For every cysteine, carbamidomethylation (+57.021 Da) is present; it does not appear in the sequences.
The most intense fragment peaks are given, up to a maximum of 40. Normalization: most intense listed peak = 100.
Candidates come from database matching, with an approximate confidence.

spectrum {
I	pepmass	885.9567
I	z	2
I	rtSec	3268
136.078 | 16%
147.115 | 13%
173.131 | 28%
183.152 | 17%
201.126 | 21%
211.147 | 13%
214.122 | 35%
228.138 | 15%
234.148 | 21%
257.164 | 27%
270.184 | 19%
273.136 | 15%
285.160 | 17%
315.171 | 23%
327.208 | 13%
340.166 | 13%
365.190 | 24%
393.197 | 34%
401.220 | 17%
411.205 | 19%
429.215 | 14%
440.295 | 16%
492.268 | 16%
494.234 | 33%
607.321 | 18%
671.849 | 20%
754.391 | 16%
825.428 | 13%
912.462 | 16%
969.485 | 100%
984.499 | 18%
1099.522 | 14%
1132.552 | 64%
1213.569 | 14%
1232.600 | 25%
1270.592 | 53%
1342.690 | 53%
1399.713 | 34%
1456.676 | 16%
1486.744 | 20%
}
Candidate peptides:
1) VGGASGPLYGSAFIEMSK: confident, 99%
Molecular formula: C79H123N19O25S | Precursor mass error: +18.6 ppm | Matched intensity: 64% | Bond coverage: 14 of 17 | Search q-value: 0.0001 | Taxon: Brochothrix thermosphacta | Measured neutral mass: 1769.899 Da
Fragment matches:
ion	m/z
immonium Y	136.078
y1	147.115
int. PL-CO	183.152
int. PL	211.147
b3	214.122
y2	234.148
a4	257.164
b4	285.160
y3	365.190
a6	401.220
b6-H2O	411.205
b6	429.215
y4	494.234
y5	607.321
y12(2+)	671.849
y6	754.391
y7	825.428
y8	912.462
y9	969.485
y10	1132.552
y12	1342.690
y13	1399.713
y14	1486.744
Likely co-fragmented peptide: SLNWGNDSYELVMSR (2+, m/z 885.92): b2 201.126, b3 315.171, y3 393.197, y4 492.268, y8 984.499, y9 1099.522, y10 1213.569, y11 1270.592, y12 1456.676

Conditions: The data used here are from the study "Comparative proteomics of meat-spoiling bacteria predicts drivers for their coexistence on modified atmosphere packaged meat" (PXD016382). Conditions of this sample: material: bacterial cells; medium: meat simulation medium; time: exponential growth phase. The peptides come from proteins digested with trypsin. Acquired on Q Exactive HF-X with HCD.